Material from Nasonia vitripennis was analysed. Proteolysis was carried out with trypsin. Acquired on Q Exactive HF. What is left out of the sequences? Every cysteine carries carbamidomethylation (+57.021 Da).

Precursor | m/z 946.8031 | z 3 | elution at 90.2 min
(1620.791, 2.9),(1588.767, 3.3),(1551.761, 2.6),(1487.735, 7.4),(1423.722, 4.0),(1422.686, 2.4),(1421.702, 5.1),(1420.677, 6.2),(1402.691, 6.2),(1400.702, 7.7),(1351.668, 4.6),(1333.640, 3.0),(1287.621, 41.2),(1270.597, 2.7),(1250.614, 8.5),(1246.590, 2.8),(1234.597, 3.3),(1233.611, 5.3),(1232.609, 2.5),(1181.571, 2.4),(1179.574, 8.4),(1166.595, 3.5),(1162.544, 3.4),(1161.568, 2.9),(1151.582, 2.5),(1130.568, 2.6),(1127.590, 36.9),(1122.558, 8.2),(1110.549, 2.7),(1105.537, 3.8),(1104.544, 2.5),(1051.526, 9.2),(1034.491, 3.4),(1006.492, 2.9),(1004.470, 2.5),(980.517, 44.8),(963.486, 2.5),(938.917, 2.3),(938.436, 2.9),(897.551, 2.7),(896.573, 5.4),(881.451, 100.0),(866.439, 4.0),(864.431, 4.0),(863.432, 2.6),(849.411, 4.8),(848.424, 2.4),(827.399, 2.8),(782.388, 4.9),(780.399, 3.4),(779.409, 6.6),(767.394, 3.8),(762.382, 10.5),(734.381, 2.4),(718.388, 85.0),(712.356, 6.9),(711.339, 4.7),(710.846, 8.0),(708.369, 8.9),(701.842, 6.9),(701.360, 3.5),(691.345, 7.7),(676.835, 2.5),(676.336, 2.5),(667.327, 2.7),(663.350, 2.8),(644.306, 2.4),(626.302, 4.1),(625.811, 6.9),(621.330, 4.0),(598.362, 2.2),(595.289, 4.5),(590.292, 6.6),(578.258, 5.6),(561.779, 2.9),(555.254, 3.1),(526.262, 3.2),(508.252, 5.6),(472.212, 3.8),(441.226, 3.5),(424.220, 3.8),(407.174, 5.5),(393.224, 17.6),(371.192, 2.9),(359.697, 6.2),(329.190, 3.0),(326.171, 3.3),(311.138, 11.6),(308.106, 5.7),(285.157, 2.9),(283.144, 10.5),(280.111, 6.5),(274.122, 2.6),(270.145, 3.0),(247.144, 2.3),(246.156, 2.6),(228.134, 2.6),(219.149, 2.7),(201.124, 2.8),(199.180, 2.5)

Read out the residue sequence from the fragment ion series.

The uncharged mass of the precursor at m/z 946.8031 (3+) is 2837.387 Da.

y ions read from the C-terminal end; the starting point is water plus a proton (19.018):
y2 246.156: +227.138 = a gap (could be A + R, or L/I + N, or Q + V, in either order)
y3 393.224: +147.068 = F
y4 508.252: +115.028 = D
y5 621.330: +113.078 = L/I
y6 718.388: +97.058 = P
y7 881.451: +163.063 = Y
y8 980.517: +99.066 = V
y9 1127.590: +147.073 = F
y10 1287.621: +160.031 = C(+57.02)
y11 1400.702: +113.081 = L/I
y12 1487.735: +87.033 = S
y13 1588.767: +101.032 = T
Between the last y ion and the whole peptide (MH+): 1249.63 = an unread stretch

b series (read from the N-terminus; start 1.007, a proton):
b2 311.138: +310.131 = a gap (could be F + Y, in either order)
b3 424.220: +113.082 = L/I
b5 595.289: +171.069 = a gap (could be G + N, in either order)
b6 708.369: +113.080 = L/I
b7 779.409: +71.040 = A
b8 866.439: +87.030 = S
b? 1051.526: +185.087 = a gap (could be A + N, or G + Q, in either order)
b? 1122.558: +71.032 = A
b? 1179.574: +57.016 = G
b? 1250.614: +71.040 = A
b? 1351.668: +101.054 = T

Together the steps give {310.131}L{171.069}LAS{185.087}AGATSLCFVYPLDF{227.138}, with each open stretch written as its mass. Read L as L or I.

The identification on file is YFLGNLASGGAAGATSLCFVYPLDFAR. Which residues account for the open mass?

310.131 Da is YF, whose residues add up to 310.132.
171.069 Da is GN, whose residues add up to 171.064.
185.087 Da is GGA, whose residues add up to 185.080.
227.138 Da is AR, whose residues add up to 227.138.
Total: 2837.385 Da calculated, 2837.387 Da from the precursor.

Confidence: 99%
Ion assignments: {"y7": 881.451, "y6": 718.388, "y8": 980.517, "y10": 1287.621, "y9": 1127.590, "y3": 393.224, "b2": 311.138, "a2": 283.144, "b7-NH3": 762.382, "b11": 1051.526, "b6": 708.369, "b14": 1250.614, "b13": 1179.574, "b12": 1122.558, "b6-NH3": 691.345, "y11": 1400.702, "y12": 1487.735, "b7": 779.409, "int(CF-CO)": 280.111, "b16-H2O": 1420.677, "y6++": 359.697, "int(CF)": 308.106, "y4": 508.252, "b5-NH3": 578.258, "int(CFV)": 407.174, "b8-NH3": 849.411, "b15": 1351.668, "b5": 595.289, "y5": 621.330, "b8": 866.439, "y7-NH3": 864.431, "b12-NH3": 1105.537, "b3": 424.220, "y7++": 441.226, "y6-NH3": 701.360, "b11-NH3": 1034.491, "b13-NH3": 1162.544, "y13": 1588.767, "int(PLD)": 326.171, "b15-H2O": 1333.640, "b13-H2O": 1161.568, "int(LGN)": 285.157, "int(SL)": 201.124, "y9-NH3": 1110.549, "int(FV-CO)": 219.149, "y10-NH3": 1270.597, "int(NL)": 228.134, "y2": 246.156, "b17": 1551.761, "y7-H2O": 863.432, "int(LC)": 274.122, "b12-H2O": 1104.544, "a13": 1151.582, "b14-H2O": 1232.609, "y8-NH3": 963.486, "y10++": 644.306, "b8-H2O": 848.424, "int(FV)": 247.144}